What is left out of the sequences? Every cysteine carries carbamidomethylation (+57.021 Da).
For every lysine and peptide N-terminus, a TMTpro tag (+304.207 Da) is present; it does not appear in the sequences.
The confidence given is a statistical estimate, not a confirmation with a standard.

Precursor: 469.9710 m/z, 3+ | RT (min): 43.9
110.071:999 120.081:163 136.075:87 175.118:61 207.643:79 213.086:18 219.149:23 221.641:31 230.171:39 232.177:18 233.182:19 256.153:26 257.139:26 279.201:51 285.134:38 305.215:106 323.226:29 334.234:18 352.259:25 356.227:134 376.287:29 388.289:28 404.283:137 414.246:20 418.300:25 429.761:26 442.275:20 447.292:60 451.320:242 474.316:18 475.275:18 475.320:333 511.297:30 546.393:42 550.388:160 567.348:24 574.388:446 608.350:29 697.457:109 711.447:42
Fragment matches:
110.071  H immonium
120.081  F immonium
257.139  int(HF-28)
285.134  int(HF)
305.215  cleaved tag
356.227  b4^2
376.287  a1
404.283  b1
429.761  b5^2
451.320  y1
475.320  b2
546.393  a3
550.388  y2
574.388  b3
697.457  y3
711.447  b4
Top candidate: VAVHFVK
Chance of being right: 99%
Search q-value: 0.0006; Source protein: Protection of telomeres protein 1 (POT1, Q9NUX5); Residues: 434-440; Taxon: Homo sapiens; Observed mass: 1406.891 Da; Order not fixed by the main ion series: none

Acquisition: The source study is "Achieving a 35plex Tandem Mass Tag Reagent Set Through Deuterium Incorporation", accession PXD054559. Derived from Homo sapiens. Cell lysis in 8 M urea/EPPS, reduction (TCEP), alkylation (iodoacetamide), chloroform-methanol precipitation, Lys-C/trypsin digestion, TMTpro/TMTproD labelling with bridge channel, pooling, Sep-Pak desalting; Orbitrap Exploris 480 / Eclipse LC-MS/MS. Enzyme used for proteolysis: trypsin. Fragmentation technique: HCD.